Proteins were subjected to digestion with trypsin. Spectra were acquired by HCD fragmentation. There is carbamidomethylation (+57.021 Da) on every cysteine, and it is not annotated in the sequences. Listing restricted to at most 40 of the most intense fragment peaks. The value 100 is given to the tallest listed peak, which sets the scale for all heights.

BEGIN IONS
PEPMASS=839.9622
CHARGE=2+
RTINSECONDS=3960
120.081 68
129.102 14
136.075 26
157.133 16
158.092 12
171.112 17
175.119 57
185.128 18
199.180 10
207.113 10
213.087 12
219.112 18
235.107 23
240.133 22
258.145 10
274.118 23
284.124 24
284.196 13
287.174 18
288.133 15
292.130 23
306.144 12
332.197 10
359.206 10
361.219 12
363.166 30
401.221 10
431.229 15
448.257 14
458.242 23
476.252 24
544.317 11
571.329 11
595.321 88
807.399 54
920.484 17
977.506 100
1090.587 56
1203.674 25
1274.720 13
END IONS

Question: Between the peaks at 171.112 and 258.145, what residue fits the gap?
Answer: The spacing comes out at 87.033. That corresponds to serine (S), residue mass 87.032.

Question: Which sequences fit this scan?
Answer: LGSFALIGLPDAYSVR
Match confidence: almost certain, 99%

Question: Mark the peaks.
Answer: {"immonium F": 120.081, "immonium Y": 136.075, "internal AL-CO": 157.133, "y1-NH3": 158.092, "b2": 171.112, "y1": 175.119, "internal AL": 185.128, "internal SF-CO": 207.113, "internal PD": 213.087, "internal FA": 219.112, "internal SF": 235.107, "b3-H2O": 240.133, "b3": 258.145, "internal GSF-H2O": 274.118, "internal PDA": 284.124, "internal LIG": 284.196, "internal SFA-H2O": 288.133, "internal GSF": 292.130, "internal SFA": 306.144, "internal FAL": 332.197, "y3": 361.219, "internal GSFA": 363.166, "a5": 448.257, "b5-H2O": 458.242, "b5": 476.252, "b6-H2O": 571.329, "y5": 595.321, "y7": 807.399, "y8": 920.484, "y9": 977.506, "y10": 1090.587, "y11": 1203.674, "y12": 1274.720}

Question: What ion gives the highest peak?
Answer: m/z 977.506 is y9: the last 9 residues (GLPDAYSVR), charge 1+.

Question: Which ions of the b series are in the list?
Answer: b2, b3 and b5.

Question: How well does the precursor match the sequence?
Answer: We calculate m/z 839.9618, so the error is +0.5 ppm.